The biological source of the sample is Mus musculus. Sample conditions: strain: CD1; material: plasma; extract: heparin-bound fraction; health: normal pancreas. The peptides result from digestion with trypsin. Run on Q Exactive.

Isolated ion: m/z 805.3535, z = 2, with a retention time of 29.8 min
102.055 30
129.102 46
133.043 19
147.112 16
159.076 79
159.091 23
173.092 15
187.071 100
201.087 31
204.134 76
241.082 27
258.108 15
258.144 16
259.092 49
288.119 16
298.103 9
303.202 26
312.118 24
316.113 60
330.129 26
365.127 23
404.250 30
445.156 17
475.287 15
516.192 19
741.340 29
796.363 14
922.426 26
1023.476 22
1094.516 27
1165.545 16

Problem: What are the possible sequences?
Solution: {"DAEEAATGEC[+57.0215]TATVGK": "firm, 99%"}

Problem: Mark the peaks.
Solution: 187.071 = b(2); 159.076 = a(2); 204.134 = y(2); 316.113 = b(3); 259.092 = int. EE; 129.102 = y(1)-H2O; 201.087 = int. AE; 102.055 = E immonium; 404.250 = y(4); 1094.516 = y(11); 241.082 = int. EE-H2O; 922.426 = y(9); 330.129 = int. AEE; 303.202 = y(3); 312.118 = int. AEE-H2O; 1023.476 = y(10); 516.192 = b(5); 133.043 = C(cam) immonium; 445.156 = b(4); 147.112 = y(1); 1165.545 = y(12); 288.119 = a(3); 258.144 = int. TVG; 173.092 = int. AT; 475.287 = y(5); 298.103 = b(3)-H2O

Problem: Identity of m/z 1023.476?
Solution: mz=1023.476; ion=y(10); description=the last 10 residues (TGECTATVGK), charge 1+

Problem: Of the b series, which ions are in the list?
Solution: b2, b3, b4 and b5.